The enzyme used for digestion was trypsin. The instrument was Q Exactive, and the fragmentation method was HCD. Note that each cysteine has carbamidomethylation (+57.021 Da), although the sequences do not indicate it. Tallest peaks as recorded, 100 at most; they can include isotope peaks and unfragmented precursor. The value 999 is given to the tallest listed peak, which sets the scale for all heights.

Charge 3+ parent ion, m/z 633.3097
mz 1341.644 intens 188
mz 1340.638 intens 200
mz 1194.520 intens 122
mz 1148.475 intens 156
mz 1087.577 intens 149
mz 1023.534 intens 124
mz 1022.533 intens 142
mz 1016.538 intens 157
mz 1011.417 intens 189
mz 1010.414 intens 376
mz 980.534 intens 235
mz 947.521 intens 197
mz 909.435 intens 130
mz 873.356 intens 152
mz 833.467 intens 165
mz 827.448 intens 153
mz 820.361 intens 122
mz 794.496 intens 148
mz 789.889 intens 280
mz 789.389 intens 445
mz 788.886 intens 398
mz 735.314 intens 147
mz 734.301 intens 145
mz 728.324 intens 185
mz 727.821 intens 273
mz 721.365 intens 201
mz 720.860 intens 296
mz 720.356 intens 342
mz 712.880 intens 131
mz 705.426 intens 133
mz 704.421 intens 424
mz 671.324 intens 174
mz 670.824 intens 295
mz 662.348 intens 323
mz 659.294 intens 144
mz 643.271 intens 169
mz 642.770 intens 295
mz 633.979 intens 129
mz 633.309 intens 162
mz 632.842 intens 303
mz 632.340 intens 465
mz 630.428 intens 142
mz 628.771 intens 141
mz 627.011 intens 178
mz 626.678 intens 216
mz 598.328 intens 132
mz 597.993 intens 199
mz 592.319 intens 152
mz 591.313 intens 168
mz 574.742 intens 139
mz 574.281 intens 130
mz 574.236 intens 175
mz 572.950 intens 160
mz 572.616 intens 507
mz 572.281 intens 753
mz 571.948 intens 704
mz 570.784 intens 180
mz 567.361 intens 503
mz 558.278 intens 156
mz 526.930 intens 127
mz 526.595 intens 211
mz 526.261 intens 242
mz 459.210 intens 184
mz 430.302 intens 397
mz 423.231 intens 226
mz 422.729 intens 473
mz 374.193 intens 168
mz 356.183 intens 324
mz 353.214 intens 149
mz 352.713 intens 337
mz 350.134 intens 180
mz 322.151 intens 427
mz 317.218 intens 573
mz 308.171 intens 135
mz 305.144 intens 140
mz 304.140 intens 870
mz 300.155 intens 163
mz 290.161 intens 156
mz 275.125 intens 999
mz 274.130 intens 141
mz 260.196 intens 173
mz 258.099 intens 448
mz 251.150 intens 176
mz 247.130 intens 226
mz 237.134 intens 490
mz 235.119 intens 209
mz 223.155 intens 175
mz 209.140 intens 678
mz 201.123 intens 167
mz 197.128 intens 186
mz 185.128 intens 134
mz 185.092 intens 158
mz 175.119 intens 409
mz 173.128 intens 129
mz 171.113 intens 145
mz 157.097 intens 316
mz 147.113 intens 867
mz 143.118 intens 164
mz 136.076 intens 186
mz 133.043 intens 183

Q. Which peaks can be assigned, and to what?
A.
| m/z | ion |
|---|---|
| 147.11 | y1+ +K |
| 260.20 | y2+ +I |
| 317.22 | y3+ +G |
| 430.30 | y4+ +I |
| 567.36 | y5+ +H |
| 704.42 | y6+ +H |
| 352.71 | y6++ |
| 833.47 | y7+ +E |
| 980.53 | y8+ +F |
| 570.78 | y9++ +C |
| 1340.64 | y11+ +AE |
| 670.82 | y11++ |
| 720.36 | y12++ +V |
| 788.89 | y13++ +H |
| 526.26 | y13+++ |
| 571.95 | y14+++ +H |
| 185.09 | b2+ +SP |
| 322.15 | b3+ +H |
| 459.21 | b4+ +H |
| 558.28 | b5+ +V |
| 304.14 | b3-H2O+ |
| 157.10 | a2+ |
| 633.31 | prec+++ |
| 300.16 | internal-VAE |
| 308.17 | internal-HVA |
| 374.19 | internal-HHV |
| 671.32 | internal-PHHVAE |
| 133.04 | Imm-C(cam) |
| 305.14 | b3-H2O+ isotope |
| 353.21 | y6++ isotope |
| 526.60 | y13+++ isotope |
| 526.93 | y13+++ 2nd isotope |
| 572.28 | y14+++ isotope |
| 572.62 | y14+++ 2nd isotope |
| 572.95 | y14+++ 3rd isotope |
| 705.43 | y6+ isotope |
| 720.86 | y12++ isotope |
| 721.37 | y12++ 2nd isotope |
| 789.39 | y13++ isotope |
| 789.89 | y13++ 2nd isotope |
| 1341.64 | y11+ isotope |

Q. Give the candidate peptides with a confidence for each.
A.
#1 SPHHVAECFEHHIGIK [near certain]